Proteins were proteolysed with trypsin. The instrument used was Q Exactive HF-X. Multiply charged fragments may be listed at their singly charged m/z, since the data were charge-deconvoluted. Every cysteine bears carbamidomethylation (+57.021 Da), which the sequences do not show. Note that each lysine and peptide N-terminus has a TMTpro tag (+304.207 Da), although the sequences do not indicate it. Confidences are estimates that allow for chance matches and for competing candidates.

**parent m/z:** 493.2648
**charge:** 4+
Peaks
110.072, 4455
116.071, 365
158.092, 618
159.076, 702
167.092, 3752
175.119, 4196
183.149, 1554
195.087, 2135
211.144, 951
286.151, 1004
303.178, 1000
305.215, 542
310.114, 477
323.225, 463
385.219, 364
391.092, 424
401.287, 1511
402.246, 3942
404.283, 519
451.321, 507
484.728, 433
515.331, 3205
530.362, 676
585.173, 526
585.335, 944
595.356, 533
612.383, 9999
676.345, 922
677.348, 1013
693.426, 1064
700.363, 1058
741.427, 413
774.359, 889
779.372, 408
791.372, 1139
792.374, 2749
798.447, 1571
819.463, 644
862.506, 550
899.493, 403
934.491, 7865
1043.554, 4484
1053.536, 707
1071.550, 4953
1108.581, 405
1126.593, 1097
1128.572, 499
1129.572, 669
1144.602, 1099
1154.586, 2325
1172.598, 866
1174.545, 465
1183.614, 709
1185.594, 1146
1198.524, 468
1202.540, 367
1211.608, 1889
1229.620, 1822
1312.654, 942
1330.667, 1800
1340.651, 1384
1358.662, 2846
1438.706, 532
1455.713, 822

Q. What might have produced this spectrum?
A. VSGRDDHTGEPLVQR, 0.99

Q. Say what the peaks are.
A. imm H (110.072); y1-NH3 (158.092); int. TG (159.076); y1 (175.119); int. PL-CO (183.149); int. PL (211.144); y2-NH3 (286.151); y2 (303.178); intact tag (305.215); y3-NH3 (385.219); y3 (402.246); b1 (404.283); y4 (515.331); y5-NH3 (595.356); y5 (612.383); y6 (741.427); y7 (798.447); b5 (819.463); y8 (899.493); b6 (934.491); a7 (1043.554); b7-H2O (1053.536); b7 (1071.550); a8 (1144.602); b8-H2O (1154.586); b8 (1172.598); b9-H2O (1211.608); b9 (1229.620); a10 (1330.667); b10-H2O (1340.651); b10 (1358.662); b11 (1455.713)

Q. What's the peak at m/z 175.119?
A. m/z 175.119 corresponds to y1, i.e. the last residue (R), charge 1+.

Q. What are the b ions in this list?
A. b1, b5, b6, b7, b8, b9, b10 and b11.

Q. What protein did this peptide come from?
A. GTP:AMP phosphotransferase AK3, mitochondrial (AK3, A0A9F2R087), residues 147 to 161.

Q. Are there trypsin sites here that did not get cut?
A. 1, namely after R4.